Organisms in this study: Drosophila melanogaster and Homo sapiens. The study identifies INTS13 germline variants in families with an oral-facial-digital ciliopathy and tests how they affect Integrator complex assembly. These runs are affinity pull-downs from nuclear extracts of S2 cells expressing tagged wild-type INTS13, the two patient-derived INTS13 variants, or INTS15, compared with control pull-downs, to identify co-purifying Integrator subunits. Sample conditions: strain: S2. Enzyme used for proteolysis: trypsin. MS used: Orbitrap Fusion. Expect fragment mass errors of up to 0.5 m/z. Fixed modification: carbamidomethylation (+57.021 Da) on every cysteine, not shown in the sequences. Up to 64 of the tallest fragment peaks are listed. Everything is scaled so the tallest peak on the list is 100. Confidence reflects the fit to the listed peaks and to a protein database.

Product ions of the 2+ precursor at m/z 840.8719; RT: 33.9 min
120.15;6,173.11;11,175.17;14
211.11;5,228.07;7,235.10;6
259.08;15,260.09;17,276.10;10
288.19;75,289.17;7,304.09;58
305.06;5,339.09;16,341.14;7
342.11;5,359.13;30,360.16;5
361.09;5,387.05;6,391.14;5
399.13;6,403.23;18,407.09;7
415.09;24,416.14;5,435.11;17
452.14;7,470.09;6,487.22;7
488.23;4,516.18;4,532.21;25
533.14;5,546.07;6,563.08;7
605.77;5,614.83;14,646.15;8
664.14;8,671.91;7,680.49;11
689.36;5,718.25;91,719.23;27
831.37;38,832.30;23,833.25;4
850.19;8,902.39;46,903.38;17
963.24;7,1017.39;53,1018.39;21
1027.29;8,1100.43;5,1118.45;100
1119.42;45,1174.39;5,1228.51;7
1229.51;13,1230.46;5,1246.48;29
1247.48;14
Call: N[+0.9840]GMMQTDAIWEDLR
Estimated probability: 0.99
Mods: deamidation on N1; Bonds covered: 12 of 13; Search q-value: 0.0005; Species: Drosophila melanogaster; Precursor neutral mass: 1679.729 Da
Marked peaks: 175.17: y1; 288.19: y2; 403.23: y3; 532.21: y4; 718.25: y5; 831.37: y6; 902.39: y7; 1017.39: y8; 1118.45: y9; 1246.48: y10; 689.36: y11(2+); 173.11: b2; 304.09: b3; 435.11: b4; 563.08: b5; 664.14: b6; 850.19: b8; 963.24: b9; 1100.43: y9-18; 1228.51: y10-18; 1229.51: y10-17; 614.83: y10-18(2+); 680.49: y11-18(2+); 546.07: b5-17; 646.15: b6-18; 276.10: a3; 407.09: a4; 533.14: y4 iso1; 719.23: y5 iso1; 832.30: y6 iso1; 903.38: y7 iso1; 1018.39: y8 iso1; 1119.42: y9 iso1; 1230.46: y10-17 iso1; 1247.48: y10 iso1